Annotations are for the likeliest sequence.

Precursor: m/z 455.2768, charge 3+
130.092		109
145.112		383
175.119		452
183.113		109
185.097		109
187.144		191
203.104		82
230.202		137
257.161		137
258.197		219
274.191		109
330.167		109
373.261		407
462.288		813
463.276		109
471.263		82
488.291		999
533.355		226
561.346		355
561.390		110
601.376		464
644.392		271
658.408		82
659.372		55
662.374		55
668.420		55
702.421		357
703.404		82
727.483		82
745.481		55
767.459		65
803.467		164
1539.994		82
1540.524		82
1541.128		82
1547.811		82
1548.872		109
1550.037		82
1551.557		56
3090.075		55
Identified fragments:
- y_1 +R, 175.12
- y_2 +V, 274.19
- y_3 +V, 373.26
- y_4 +D, 488.29
- y_5 +L, 601.38
- y_6 +T, 702.42
- y_7 +T, 803.47
- b_1 +[+144.1021]-L, 258.20
- b_3 +FG, 462.29
- b_4 +V, 561.35
- y_2-NH3, 257.16
- y_4-NH3, 471.26
- b_5-H2O, 644.39
- a_1, 230.20
- a_4, 533.36
- int. TT-H2O, 185.10
- int. TT, 203.10
- int. TLD, 330.17
- cleaved tag, 145.11
Peptide call: [+144.1021]-LFGVTTLDVVR
P(correct): 99%
Also possible: none found
Theoretical neutral mass: 1362.7993 Da
Error: +6.8 ppm
Backbone bonds with an ion: 9 of 10
Neutral mass: 1362.809 Da
Residues whose order the peaks leave open: F2-G3

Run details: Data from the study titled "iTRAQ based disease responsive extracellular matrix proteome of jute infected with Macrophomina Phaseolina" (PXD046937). The biological material was derived from Corchorus olitorius. Sample details: run type: fraction series; material: seedling extracellular matrix; extract: CaCl2-extracted cell wall proteins; itraq mix: uninfected control (114), Macrophomina phaseolina infected 24 h (115), 48 h (116), 96 h (117); fraction: SCX fraction 6. Proteins were subjected to digestion with trypsin. Acquisition instrument: TripleTOF 6600.